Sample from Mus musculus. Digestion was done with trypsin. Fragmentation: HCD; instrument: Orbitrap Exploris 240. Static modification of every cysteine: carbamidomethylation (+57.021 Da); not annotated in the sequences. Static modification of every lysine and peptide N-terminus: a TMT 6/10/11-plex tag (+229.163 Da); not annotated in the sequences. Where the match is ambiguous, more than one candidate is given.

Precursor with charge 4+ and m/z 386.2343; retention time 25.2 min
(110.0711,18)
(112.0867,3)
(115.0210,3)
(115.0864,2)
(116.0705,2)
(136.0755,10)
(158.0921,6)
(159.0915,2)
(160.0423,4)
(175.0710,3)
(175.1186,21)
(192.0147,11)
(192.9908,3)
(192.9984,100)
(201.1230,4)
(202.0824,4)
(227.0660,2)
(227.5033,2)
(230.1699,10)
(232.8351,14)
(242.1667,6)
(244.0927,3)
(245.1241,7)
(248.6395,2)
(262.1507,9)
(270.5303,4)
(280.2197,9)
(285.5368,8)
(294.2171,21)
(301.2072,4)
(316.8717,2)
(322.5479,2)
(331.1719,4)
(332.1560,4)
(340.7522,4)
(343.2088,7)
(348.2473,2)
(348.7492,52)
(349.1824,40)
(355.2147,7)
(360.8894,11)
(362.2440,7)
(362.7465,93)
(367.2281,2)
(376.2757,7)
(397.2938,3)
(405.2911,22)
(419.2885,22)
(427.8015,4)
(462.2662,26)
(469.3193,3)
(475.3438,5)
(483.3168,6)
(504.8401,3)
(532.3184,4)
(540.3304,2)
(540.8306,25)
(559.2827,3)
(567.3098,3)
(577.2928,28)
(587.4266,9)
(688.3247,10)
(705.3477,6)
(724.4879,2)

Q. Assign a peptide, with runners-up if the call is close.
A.
- KHLQDLSSR - high

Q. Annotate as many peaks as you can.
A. 110.0711: imm H, 112.0867: imm R-17, 158.0921: y1-17, 175.0710: int(SS), 175.1186: y1, 201.1230: int(LS), 230.1699: whole tag, 242.1667: b2^3, 244.0927: int(QD), 245.1241: y2-17, 262.1507: y2, 294.2171: b1^2, 322.5479: b4^3, 331.1719: y3-18, 332.1560: y3-17, 349.1824: y3, 360.8894: b5^3, 362.7465: b2^2, 419.2885: b3^2, 462.2662: y4, 483.3168: b4^2, 532.3184: b5-17^2, 540.8306: b5^2, 559.2827: y5-18, 577.2928: y5, 587.4266: b1, 688.3247: y6-17, 705.3477: y6, 724.4879: b2

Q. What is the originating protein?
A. Alpha-2-macroglobulin receptor-associated protein (Lrpap1, P55302), residues 343 to 351.

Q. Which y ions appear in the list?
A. y1, y2, y3, y4, y5 and y6.

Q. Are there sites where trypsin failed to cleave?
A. It contains 1, located after K1.

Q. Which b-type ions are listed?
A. b1, b2, b3, b4 and b5.